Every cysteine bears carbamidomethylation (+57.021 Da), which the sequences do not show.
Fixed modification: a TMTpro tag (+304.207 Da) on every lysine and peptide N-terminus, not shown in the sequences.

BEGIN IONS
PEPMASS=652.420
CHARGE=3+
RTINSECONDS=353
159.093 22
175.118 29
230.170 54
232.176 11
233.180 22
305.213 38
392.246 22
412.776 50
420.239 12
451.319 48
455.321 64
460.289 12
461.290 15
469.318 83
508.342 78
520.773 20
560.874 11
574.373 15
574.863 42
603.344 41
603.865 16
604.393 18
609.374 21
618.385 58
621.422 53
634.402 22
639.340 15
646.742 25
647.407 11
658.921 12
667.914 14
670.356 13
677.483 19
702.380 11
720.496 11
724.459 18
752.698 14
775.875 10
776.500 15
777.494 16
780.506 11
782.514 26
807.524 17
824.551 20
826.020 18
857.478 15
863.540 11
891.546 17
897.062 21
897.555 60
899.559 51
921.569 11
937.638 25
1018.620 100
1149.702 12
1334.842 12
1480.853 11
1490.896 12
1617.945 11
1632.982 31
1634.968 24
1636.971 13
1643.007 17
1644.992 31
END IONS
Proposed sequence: SKLPNSVLGK
Confidence in the match: 99%
Mods: only the fixed ones
Matched intensity: 49%
Backbone bonds with an ion: 9 of 9
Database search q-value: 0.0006
Precursor neutral mass: 1954.238 Da
Peak annotations: 305.213 -> intact tag; 392.246 -> b1; 412.776 -> b2++; 451.319 -> y1; 461.290 -> y6++; 469.318 -> b3++; 508.342 -> y2; 574.863 -> b5++; 604.393 -> y3-NH3; 609.374 -> b6-H2O++; 618.385 -> b6++; 621.422 -> y3; 646.742 -> parent-NH3+++; 658.921 -> b7-H2O++; 667.914 -> b7++; 720.496 -> y4; 724.459 -> b8++; 782.514 -> y9++; 807.524 -> y5; 824.551 -> b2; 921.569 -> y6; 937.638 -> b3; 1018.620 -> y7; 1334.842 -> b7

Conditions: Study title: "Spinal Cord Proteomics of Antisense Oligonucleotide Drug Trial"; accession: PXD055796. Species sampled: Homo sapiens. Experimental condition: run type: fraction series; material: spinal cord tissue; extract: high-pH reversed-phase peptide fraction; fraction: 43. Proteins were digested with trypsin. The fragmentation method was HCD, and the measurements were made on Orbitrap Astral.